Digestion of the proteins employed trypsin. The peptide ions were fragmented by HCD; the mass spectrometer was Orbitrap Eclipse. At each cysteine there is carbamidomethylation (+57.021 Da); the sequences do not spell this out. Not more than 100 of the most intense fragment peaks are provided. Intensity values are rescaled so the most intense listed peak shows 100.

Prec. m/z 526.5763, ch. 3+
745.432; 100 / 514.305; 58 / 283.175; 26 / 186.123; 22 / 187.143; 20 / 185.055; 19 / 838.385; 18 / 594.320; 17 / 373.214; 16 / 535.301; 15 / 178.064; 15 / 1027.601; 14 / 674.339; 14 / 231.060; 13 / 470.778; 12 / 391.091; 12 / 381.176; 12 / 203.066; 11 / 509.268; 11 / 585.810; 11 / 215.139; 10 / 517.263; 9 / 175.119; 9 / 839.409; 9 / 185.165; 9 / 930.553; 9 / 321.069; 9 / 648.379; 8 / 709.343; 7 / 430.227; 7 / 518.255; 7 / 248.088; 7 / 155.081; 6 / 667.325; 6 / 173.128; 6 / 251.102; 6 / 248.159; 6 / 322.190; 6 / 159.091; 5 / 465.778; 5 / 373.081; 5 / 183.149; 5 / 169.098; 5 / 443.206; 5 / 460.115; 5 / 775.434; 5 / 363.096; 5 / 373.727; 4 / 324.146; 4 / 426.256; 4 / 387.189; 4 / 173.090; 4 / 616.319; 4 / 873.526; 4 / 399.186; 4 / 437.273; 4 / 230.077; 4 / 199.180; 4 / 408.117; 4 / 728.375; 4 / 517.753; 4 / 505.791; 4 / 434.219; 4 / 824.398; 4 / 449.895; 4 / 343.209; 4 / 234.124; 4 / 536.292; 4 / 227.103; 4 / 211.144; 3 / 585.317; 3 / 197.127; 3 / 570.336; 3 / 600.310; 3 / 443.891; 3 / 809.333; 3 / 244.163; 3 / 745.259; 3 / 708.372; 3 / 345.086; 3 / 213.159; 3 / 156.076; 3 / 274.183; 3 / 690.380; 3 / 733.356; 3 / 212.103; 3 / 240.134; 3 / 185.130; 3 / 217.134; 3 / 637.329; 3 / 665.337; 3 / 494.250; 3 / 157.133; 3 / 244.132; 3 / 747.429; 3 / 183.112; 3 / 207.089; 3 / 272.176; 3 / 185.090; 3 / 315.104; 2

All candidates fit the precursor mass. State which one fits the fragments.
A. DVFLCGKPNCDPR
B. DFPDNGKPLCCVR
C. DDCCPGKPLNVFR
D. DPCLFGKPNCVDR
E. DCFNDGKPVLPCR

(C)

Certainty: 99%
Explained peaks: [(155.081, "PG internal"), (175.119, "y(1)"), (183.149, "PL-CO internal"), (186.123, "GK internal"), (203.066, "a(2)"), (211.144, "PL internal"), (231.060, "b(2)"), (283.175, "PGK internal"), (321.069, "CC internal"), (322.190, "y(2)"), (363.096, "a(3)"), (373.081, "b(3)-H2O"), (391.091, "b(3)"), (437.273, "y(7)++"), (443.206, "CPGK internal"), (449.895, "y(11)+++"), (465.778, "y(8)++"), (505.791, "y(9)-NH3++"), (514.305, "y(9)++"), (535.301, "y(4)"), (585.810, "y(10)-NH3++"), (594.320, "y(10)++"), (648.379, "y(5)"), (674.339, "y(11)++"), (745.432, "y(6)"), (873.526, "y(7)"), (930.553, "y(8)"), (1027.601, "y(9)")]